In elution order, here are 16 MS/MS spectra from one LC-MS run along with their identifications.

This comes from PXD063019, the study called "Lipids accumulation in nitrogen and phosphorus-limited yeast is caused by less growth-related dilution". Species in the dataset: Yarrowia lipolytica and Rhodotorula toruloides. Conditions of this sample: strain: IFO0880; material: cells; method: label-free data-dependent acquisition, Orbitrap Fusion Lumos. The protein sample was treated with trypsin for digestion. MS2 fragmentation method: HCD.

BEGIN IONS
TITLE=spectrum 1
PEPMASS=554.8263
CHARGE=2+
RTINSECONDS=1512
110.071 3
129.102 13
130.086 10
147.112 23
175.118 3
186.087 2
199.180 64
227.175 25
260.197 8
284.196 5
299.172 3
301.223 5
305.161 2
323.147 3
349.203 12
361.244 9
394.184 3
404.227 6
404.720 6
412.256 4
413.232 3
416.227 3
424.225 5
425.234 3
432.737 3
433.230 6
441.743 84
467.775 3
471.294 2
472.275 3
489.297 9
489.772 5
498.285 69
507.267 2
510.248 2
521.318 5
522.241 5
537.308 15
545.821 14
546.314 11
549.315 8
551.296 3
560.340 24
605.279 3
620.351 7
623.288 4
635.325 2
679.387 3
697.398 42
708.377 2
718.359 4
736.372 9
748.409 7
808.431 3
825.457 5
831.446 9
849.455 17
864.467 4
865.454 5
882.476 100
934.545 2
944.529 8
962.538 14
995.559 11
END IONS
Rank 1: LLGQHAQTLK, probability 99%
Assignments:
147.11,y1
260.20,y2
361.24,y3
489.30,y4
560.34,y5
697.40,y6
349.20,y6^2+
825.46,y7
413.23,y7^2+
882.48,y8
441.74,y8^2+
995.56,y9
498.29,y9^2+
227.18,b2
284.20,b3
412.26,b4
549.32,b5
620.35,b6
748.41,b7
849.46,b8
425.23,b8^2+
962.54,b9
129.10,y1-H2O
130.09,y1-NH3
471.29,y4-H2O
472.28,y4-NH3
679.39,y6-H2O
808.43,y7-NH3
404.23,y7-H2O^2+
404.72,y7-NH3^2+
864.47,y8-H2O
865.45,y8-NH3
432.74,y8-H2O^2+
433.23,y8-NH3^2+
489.77,y9-NH3^2+
831.45,b8-H2O
416.23,b8-H2O^2+
944.53,b9-H2O
199.18,a2
521.32,a5
934.55,a9
545.82,p-H2O^2+
546.31,p-NH3^2+
186.09,internal GQ
299.17,internal LGQ
323.15,internal GQH
394.18,internal GQHA
110.07,H immonium

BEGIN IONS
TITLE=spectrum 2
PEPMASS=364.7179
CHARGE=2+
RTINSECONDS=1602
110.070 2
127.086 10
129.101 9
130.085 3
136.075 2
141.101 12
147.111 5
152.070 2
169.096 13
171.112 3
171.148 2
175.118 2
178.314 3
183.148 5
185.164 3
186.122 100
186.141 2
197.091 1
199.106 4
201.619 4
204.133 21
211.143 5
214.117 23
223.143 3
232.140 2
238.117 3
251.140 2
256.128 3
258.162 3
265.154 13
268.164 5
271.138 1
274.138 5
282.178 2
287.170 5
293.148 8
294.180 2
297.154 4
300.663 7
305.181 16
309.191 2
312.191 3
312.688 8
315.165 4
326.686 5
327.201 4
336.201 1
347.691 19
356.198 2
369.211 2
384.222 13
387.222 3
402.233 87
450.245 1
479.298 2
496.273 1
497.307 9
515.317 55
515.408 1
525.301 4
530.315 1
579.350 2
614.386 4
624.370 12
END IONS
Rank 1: NVLPTGK, probability 99%
Assignments:
147.11,y1
204.13,y2
305.18,y3
402.23,y4
201.62,y4^2+
515.32,y5
258.16,y5^2+
614.39,y6
214.12,b2
327.20,b3
525.30,b5
129.10,y1-H2O
130.09,y1-NH3
287.17,y3-H2O
384.22,y4-H2O
497.31,y5-H2O
197.09,b2-NH3
309.19,b3-H2O
186.12,a2
171.11,internal PT-CO
183.15,internal LP-CO
199.11,internal PT
211.14,internal LP
238.12,internal PTG-H2O
256.13,internal PTG
294.18,internal LPT-H2O
312.19,internal LPT
369.21,internal LPTG

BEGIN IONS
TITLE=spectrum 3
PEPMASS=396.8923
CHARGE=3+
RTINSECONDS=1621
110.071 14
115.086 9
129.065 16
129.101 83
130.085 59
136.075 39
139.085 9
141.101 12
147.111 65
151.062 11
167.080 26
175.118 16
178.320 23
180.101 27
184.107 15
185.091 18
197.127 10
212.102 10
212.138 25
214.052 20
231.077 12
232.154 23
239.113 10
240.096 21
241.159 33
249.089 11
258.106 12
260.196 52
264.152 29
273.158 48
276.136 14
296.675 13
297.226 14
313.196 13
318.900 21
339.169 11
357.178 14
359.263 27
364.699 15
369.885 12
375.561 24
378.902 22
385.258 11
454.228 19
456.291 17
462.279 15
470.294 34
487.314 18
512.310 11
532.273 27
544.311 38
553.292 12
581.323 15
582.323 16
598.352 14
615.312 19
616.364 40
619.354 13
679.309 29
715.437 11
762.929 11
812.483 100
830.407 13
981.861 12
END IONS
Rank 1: TM(ox)KPVEQVLK, probability 99%
Assignments:
147.11,y1
260.20,y2
359.26,y3
616.36,y5
715.44,y6
812.48,y7
544.31,y9^2+
249.09,b2
830.41,b7
129.10,y1-H2O
130.09,y1-NH3
470.29,y4-NH3
598.35,y5-H2O
462.28,y8-NH3^2+
512.31,y9-CH4SO^2+
185.09,b2-CH4SO
231.08,b2-H2O
375.56,p-CH4SO^3+
357.18,internal VEQ
454.23,internal PVEQ
553.29,internal PVEQV

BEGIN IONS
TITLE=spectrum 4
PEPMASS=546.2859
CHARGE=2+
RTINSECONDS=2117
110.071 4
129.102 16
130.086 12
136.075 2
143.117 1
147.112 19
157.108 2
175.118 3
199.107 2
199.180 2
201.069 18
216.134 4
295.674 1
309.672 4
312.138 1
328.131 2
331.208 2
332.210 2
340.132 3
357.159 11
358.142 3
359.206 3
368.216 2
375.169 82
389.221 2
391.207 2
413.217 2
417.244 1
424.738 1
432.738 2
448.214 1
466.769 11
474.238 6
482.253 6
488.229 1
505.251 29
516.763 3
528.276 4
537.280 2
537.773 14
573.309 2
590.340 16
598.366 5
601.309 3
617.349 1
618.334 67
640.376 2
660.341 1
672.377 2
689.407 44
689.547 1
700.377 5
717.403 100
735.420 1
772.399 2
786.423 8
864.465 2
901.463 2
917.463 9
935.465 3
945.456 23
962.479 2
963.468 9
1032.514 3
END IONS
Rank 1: RYANLVC(nem)K, probability 99%
Assignments:
147.11,y1
375.17,y2
474.24,y3
772.40,y6
935.47,y7
391.21,b3
505.25,b4
618.33,b5
309.67,b5^2+
717.40,b6
359.21,b6^2+
945.46,b7
129.10,y1-H2O
130.09,y1-NH3
357.16,y2-H2O
358.14,y2-NH3
488.23,b4-NH3
601.31,b5-NH3
700.38,b6-NH3
590.34,a5
689.41,a6
917.46,a7
537.28,p-H2O^2+
537.77,p-NH3^2+
328.13,internal VC(nem)
136.08,Y immonium

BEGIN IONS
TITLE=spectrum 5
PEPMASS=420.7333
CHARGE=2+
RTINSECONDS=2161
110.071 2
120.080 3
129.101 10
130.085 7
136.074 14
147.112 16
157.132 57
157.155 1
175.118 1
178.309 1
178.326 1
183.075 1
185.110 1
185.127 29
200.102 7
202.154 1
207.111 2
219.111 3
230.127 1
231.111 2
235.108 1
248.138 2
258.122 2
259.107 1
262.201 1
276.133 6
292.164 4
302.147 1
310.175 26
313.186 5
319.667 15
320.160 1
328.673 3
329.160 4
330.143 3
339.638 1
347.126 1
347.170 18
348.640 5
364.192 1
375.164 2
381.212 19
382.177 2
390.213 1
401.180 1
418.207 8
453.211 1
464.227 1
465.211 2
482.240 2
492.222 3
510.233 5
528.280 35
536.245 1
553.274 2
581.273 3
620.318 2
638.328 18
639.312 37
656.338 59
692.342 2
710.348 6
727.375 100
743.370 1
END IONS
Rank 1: LAQFAYK, probability 99%
Assignments:
147.11,y1
310.18,y2
381.21,y3
528.28,y4
656.34,y5
328.67,y5^2+
727.38,y6
364.19,y6^2+
185.13,b2
313.19,b3
129.10,y1-H2O
130.09,y1-NH3
292.16,y2-H2O
639.31,y5-NH3
320.16,y5-NH3^2+
710.35,y6-NH3
157.13,a2
200.10,internal AQ
207.11,internal AY-CO
219.11,internal FA
235.11,internal AY
248.14,internal QF-CO
276.13,internal QF
347.17,internal AQF
382.18,internal FAY
418.21,internal AQFA
510.23,internal QFAY
120.08,F immonium
136.07,Y immonium

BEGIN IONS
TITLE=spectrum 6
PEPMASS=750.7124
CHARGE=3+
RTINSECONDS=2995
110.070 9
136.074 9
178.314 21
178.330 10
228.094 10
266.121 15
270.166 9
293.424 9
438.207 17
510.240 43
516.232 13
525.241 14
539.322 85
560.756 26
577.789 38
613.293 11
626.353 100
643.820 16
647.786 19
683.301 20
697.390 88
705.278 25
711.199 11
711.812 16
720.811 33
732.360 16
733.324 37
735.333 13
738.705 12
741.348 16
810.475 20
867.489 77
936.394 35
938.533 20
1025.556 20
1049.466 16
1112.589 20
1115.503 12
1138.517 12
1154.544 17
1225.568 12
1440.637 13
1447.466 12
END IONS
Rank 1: HQPFPQTGSSASSAGLASPPLGR, probability 90%
Assignments:
539.32,y5
270.17,y5^2+
626.35,y6
697.39,y7
810.48,y8
867.49,y9
938.53,y10
1025.56,y11
1112.59,y12
266.12,b2
510.24,b4
1138.52,b11
1440.64,b15
720.81,b15^2+
438.21,b8-H2O^2+
1049.47,b10-H2O
525.24,b10-H2O^2+
560.76,b11-H2O^2+
647.79,b13-H2O^2+
683.30,b14-H2O^2+
711.81,b15-H2O^2+
110.07,H immonium

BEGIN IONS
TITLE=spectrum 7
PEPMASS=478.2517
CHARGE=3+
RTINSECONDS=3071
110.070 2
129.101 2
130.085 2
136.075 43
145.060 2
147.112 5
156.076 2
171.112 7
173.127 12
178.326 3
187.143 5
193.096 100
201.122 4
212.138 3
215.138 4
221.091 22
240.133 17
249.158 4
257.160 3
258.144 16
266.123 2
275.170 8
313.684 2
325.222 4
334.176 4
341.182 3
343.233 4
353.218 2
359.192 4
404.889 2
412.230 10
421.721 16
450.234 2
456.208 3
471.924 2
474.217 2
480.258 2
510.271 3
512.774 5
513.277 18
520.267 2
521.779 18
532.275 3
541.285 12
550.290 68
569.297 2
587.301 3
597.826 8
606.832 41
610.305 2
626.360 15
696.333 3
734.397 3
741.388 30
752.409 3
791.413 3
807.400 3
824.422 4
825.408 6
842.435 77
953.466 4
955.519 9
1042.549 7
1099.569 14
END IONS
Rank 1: GYIGSITDITHQK, probability 99%
Assignments:
147.11,y1
275.17,y2
412.23,y3
513.28,y4
626.36,y5
313.68,y5^2+
741.39,y6
842.44,y7
421.72,y7^2+
955.52,y8
1042.55,y9
521.78,y9^2+
1099.57,y10
550.29,y10^2+
606.83,y11^2+
404.89,y11^3+
221.09,b2
334.18,b3
129.10,y1-H2O
130.09,y1-NH3
257.16,y2-H2O
258.14,y2-NH3
824.42,y7-H2O
825.41,y7-NH3
512.77,y9-H2O^2+
541.29,y10-H2O^2+
597.83,y11-H2O^2+
193.10,a2
145.06,internal GS
171.11,internal IG
173.13,internal SI-CO
187.14,internal IT-CO
201.12,internal SI
215.14,internal IT
266.12,internal HQ
359.19,internal GSIT
480.26,internal ITHQ
110.07,H immonium
136.08,Y immonium

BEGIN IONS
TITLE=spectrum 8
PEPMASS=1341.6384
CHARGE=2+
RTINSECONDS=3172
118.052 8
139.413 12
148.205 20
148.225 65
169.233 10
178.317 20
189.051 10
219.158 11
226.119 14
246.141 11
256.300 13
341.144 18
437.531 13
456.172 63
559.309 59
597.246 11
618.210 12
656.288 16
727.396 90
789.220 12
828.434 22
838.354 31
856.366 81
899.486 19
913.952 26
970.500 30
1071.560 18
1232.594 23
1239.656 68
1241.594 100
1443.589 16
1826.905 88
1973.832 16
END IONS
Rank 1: AEPQDDSLPGSGTSTPATAATPAPLDSK, probability 90%
Assignments:
559.31,y5
727.40,y7
828.43,y8
899.49,y9
1071.56,y11
1239.66,y13
1826.91,y20
913.95,y20^2+
970.50,y21^2+
1241.59,y26^2+
856.37,b8
1232.59,y26-H2O^2+
838.35,b8-H2O
226.12,internal PQ
341.14,internal PQD
456.17,internal PQDD
656.29,internal PQDDSL

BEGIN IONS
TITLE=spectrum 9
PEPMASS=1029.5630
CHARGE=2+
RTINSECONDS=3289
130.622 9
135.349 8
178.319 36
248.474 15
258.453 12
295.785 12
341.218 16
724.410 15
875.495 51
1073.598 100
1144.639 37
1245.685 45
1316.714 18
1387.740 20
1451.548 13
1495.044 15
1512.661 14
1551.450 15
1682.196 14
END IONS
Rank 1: GVATVTAAAATAPTPPPVGSPPK, probability 90%
Assignments:
341.22,y3
875.50,y9
1073.60,y11
1144.64,y12
1245.69,y13
1316.71,y14
1387.74,y15
724.41,b9-H2O

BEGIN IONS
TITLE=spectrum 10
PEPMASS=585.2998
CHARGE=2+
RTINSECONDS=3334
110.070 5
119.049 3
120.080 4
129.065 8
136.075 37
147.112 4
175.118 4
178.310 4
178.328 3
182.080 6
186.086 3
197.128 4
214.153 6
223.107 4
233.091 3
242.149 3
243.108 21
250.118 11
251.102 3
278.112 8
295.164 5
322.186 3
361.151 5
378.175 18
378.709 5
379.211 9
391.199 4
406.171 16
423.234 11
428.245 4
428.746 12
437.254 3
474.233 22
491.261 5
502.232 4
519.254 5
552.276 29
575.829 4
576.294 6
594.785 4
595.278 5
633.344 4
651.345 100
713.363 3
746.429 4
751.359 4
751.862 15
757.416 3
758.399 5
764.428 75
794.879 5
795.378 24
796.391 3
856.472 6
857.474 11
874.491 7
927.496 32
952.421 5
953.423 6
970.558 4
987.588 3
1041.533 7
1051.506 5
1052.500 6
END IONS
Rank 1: GANYIVETFR, probability 99%
Assignments:
175.12,y1
322.19,y2
423.23,y3
552.28,y4
651.35,y5
764.43,y6
927.50,y7
1041.53,y8
129.07,b2
243.11,b3
406.17,b4
519.25,b5
502.23,b5-NH3
378.18,a4
491.26,a5
576.29,p-H2O^2+
186.09,internal AN
250.12,internal NY-CO
278.11,internal NY
391.20,internal NYI
120.08,F immonium
136.08,Y immonium

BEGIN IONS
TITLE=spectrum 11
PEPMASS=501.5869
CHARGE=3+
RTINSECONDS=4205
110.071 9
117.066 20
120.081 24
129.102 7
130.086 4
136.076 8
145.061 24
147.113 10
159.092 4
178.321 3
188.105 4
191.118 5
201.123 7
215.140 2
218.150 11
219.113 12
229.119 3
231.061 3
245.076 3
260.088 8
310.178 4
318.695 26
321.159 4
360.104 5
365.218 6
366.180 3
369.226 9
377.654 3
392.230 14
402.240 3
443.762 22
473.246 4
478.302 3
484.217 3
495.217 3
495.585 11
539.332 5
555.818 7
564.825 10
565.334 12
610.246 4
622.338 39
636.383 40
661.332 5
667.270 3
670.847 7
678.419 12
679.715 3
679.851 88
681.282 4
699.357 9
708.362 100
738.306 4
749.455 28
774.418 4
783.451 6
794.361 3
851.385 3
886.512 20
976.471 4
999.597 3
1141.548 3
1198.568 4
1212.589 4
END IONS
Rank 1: SGDDELHALSLFAK, probability 99%
Assignments:
147.11,y1
218.15,y2
365.22,y3
478.30,y4
565.33,y5
678.42,y6
749.46,y7
886.51,y8
443.76,y8^2+
999.60,y9
564.83,y10^2+
622.34,y11^2+
679.85,y12^2+
708.36,y13^2+
145.06,b2
260.09,b3
377.65,b7^2+
129.10,y1-H2O
130.09,y1-NH3
201.12,y2-NH3
555.82,y10-H2O^2+
670.85,y12-H2O^2+
699.36,y13-H2O^2+
117.07,a2
495.59,p-H2O^3+
191.12,internal FA-CO
219.11,internal FA
231.06,internal DD
245.08,internal DE
360.10,internal DDE
495.22,internal DELH
110.07,H immonium
120.08,F immonium

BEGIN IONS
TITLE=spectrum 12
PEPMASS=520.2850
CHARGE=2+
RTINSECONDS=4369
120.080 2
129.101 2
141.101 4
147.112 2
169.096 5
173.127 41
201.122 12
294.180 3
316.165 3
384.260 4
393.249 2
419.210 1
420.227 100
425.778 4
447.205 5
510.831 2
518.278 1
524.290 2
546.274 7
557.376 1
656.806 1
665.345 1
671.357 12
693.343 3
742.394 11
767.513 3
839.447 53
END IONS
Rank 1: TVPAFMVFK, probability 99%
Assignments:
147.11,y1
294.18,y2
393.25,y3
524.29,y4
671.36,y5
742.39,y6
839.45,y7
420.23,y7^2+
201.12,b2
129.10,y1-H2O
173.13,a2
141.10,internal PA-CO
169.10,internal PA
316.17,internal PAF
447.21,internal PAFM
546.27,internal PAFMV
693.34,internal PAFMVF
120.08,F immonium

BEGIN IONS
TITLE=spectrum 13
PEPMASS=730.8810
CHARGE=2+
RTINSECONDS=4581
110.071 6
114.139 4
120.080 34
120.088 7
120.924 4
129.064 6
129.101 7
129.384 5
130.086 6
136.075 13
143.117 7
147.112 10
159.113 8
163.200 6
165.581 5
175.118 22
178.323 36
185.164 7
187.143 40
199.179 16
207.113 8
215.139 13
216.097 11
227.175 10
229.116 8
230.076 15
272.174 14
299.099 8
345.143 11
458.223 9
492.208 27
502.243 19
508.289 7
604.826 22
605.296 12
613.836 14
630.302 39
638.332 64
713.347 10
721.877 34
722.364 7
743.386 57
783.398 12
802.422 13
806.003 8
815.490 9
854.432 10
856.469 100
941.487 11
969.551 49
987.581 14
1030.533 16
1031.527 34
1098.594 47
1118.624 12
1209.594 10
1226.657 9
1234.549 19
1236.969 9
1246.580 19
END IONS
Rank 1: FSQEILLQC(nem)VR, probability 99%
Assignments:
175.12,y1
502.24,y3
630.30,y4
743.39,y5
856.47,y6
969.55,y7
1098.59,y8
1226.66,y9
613.84,y9^2+
492.21,b4
605.30,b5
604.83,y9-H2O^2+
207.11,a2
721.88,p-H2O^2+
722.36,p-NH3^2+
199.18,internal IL-CO
216.10,internal SQ
227.18,internal IL
345.14,internal SQE
458.22,internal SQEI
120.08,F immonium

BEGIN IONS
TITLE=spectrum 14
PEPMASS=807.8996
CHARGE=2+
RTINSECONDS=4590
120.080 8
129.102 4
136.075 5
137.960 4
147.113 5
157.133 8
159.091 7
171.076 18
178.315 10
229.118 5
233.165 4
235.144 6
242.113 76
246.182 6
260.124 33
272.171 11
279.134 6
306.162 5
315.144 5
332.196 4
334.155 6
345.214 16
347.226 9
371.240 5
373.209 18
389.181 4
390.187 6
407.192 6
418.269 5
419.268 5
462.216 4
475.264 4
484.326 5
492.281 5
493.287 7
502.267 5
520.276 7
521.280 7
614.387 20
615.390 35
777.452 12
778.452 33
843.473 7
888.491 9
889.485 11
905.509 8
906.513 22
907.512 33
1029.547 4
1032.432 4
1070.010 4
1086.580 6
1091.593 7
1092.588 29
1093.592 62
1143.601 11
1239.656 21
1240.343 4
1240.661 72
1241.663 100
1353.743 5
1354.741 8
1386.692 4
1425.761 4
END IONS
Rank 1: VEDQGGWEMVLVPR, probability 90%
Assignments:
272.17,y2
371.24,y3
484.33,y4
843.47,y7
1029.55,y8
1086.58,y9
1143.60,y10
1386.69,y12
229.12,b2
159.09,W immonium

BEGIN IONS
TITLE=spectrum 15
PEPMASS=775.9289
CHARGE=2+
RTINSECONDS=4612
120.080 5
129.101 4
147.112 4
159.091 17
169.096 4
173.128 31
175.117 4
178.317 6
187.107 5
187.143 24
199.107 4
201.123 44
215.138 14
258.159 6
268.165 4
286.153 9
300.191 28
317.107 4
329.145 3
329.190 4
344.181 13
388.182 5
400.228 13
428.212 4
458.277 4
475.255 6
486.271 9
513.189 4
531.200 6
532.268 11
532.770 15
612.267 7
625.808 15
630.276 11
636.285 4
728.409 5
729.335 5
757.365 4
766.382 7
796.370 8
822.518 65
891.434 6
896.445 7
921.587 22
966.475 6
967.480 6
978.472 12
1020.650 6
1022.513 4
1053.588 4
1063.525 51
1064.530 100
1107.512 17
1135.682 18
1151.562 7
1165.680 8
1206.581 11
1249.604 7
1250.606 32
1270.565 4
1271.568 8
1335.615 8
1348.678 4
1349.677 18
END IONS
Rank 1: SDGGVDVVPVLIAPGR, probability 99%
Assignments:
175.12,y1
329.19,y3
400.23,y4
822.52,y8
921.59,y9
1020.65,y10
1135.68,y11
317.11,b4
531.20,b6
630.28,b7
729.34,b8
513.19,b6-H2O
612.27,b7-H2O
329.15,internal DGGV

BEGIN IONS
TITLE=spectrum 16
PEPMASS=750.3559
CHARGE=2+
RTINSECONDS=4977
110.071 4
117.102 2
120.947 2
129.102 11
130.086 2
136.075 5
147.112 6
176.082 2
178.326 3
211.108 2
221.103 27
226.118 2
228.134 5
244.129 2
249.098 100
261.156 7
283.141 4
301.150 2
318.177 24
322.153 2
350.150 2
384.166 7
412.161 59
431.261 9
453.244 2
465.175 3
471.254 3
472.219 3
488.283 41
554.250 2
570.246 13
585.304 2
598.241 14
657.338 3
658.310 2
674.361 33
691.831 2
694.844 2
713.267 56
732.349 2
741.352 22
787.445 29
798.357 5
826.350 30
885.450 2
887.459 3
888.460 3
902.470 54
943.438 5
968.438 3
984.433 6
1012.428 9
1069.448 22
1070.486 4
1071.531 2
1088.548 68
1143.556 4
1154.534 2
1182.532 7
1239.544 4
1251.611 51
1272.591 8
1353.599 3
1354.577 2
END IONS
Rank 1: (pyro)-QHYWDLWGLGNK, probability 99%
Assignments:
147.11,y1
261.16,y2
318.18,y3
431.26,y4
488.28,y5
674.36,y6
787.45,y7
902.47,y8
1088.55,y9
1251.61,y10
694.84,y11^2+
249.10,b2
412.16,b3
598.24,b4
713.27,b5
826.35,b6
1012.43,b7
1069.45,b8
1182.53,b9
1353.60,b11
129.10,y1-H2O
130.09,y1-NH3
244.13,y2-NH3
301.15,y3-NH3
471.25,y5-NH3
657.34,y6-NH3
885.45,y8-NH3
1071.53,y9-NH3
221.10,a2
384.17,a3
570.25,a4
798.36,a6
984.43,a7
1154.53,a9
741.35,p-H2O^2+
228.13,internal GLG
322.15,internal YW-CO
350.15,internal YW
465.18,internal YWD
472.22,internal DLWG
110.07,H immonium
136.08,Y immonium